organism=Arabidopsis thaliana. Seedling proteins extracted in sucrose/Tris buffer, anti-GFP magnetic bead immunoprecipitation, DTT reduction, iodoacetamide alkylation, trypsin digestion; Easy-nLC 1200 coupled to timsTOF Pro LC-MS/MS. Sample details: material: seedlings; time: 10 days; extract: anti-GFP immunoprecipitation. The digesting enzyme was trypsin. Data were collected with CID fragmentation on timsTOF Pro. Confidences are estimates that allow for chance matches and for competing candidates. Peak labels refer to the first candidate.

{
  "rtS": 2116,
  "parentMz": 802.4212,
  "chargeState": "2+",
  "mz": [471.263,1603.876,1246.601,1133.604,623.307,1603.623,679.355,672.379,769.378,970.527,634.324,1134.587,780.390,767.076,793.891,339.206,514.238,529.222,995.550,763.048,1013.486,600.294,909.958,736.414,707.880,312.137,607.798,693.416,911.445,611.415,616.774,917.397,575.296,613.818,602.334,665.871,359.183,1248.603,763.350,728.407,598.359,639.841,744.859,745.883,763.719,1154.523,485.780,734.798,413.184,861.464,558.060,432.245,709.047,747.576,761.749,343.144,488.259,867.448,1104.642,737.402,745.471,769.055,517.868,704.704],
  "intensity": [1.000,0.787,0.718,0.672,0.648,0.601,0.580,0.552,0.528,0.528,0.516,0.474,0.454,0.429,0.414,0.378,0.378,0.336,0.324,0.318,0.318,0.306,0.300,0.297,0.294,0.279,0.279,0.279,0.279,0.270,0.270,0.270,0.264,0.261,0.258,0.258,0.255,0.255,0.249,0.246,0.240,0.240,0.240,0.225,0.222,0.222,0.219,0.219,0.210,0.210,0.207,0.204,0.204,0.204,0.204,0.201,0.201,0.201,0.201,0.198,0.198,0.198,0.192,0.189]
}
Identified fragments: no assignments
Putative IDs: no peptide assigned
Measured neutral mass: 1602.828 Da